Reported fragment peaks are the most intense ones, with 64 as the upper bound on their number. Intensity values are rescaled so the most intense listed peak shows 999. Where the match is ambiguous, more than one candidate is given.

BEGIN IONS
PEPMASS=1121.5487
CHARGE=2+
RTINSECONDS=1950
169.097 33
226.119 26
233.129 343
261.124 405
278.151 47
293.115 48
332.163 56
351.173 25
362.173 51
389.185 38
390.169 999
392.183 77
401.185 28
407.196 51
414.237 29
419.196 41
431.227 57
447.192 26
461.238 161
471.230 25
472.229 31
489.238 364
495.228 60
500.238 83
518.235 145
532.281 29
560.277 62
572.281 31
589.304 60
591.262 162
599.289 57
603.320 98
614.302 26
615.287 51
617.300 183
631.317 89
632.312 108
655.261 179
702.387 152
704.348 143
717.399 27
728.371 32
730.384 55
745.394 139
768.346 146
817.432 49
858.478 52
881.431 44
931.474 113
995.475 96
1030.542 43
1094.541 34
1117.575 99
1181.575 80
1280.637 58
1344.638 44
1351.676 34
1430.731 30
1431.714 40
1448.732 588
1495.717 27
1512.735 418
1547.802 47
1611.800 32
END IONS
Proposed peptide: AGIPYEVPAYSVNIIC(cam)GSGM(ox)K
Reliability: very high
Calculated mass: 2241.0810 Da
Matched intensity: 42%
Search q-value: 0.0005
Protein match: Acetyl-CoA C-acetyltransferase (atoB, D5RE94)
Position in protein: 73-93
Organism: Fusobacterium nucleatum
Neutral mass: 2241.083 Da
Order taken from the database: A1-E6, P8-A9, G17-S18, G19-K21
Matched peaks: y3 351.173 | y5-CH4SO 431.227 | y5 495.228 | y6-CH4SO 591.262 | a6 603.320 | b6 631.317 | y6 655.261 | a7 702.387 | y7-CH4SO 704.348 | b7 730.384 | y7 768.346 | y8-CH4SO 817.432 | y8 881.431 | y9-CH4SO 931.474 | y9 995.475 | y10-CH4SO 1030.542 | y10 1094.541 | y11-CH4SO 1117.575 | y11 1181.575 | y12-CH4SO 1280.637 | y12 1344.638 | y13-CH4SO 1351.676 | y14-CH4SO 1448.732 | y14-NH3 1495.717 | y14 1512.735 | y15-CH4SO 1547.802 | y15 1611.800

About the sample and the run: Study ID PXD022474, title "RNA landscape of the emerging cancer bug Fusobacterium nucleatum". Biological source: Fusobacterium nucleatum subsp. nucleatum ATCC 23726. Recorded for this sample: strain: ATCC 23726. Proteins were cut into peptides with trypsin. Instrument = Orbitrap Fusion; fragmentation = HCD.